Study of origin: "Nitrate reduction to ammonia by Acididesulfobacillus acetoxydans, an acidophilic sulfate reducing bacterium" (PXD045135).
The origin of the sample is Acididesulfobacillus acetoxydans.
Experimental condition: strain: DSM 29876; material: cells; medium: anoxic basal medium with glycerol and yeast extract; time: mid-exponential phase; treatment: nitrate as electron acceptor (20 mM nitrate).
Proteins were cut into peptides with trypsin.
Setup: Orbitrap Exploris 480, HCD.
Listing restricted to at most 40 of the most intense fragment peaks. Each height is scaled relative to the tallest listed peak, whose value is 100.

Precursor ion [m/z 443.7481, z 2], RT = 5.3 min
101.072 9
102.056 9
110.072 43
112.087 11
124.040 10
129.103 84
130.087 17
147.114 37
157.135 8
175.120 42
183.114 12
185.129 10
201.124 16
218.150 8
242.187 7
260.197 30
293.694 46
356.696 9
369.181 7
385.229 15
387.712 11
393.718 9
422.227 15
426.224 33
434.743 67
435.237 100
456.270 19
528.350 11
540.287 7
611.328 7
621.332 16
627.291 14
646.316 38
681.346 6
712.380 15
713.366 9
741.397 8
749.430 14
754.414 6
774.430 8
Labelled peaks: {"147.114": "y1 +K", "260.197": "y2 +I", "621.332": "y5 +TME", "749.430": "y6 +K", "627.291": "b5", "129.103": "y1-H2O", "130.087": "y1-NH3", "242.187": "y2-H2O", "434.743": "precursor-H2O^2", "435.237": "precursor-NH3^2", "102.056": "imm. E", "110.072": "imm. H"}
Putative IDs:
#1 HKTMEIK (95%)
Elemental formula: C38H67N11O11S
Calculated mass: 885.4742 Da
Mass error: +8.4 ppm
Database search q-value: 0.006
Protein: Translation initiation factor IF-3 (infC, A0A8S0XAJ7)
Residues the ladder does not order: T3-E5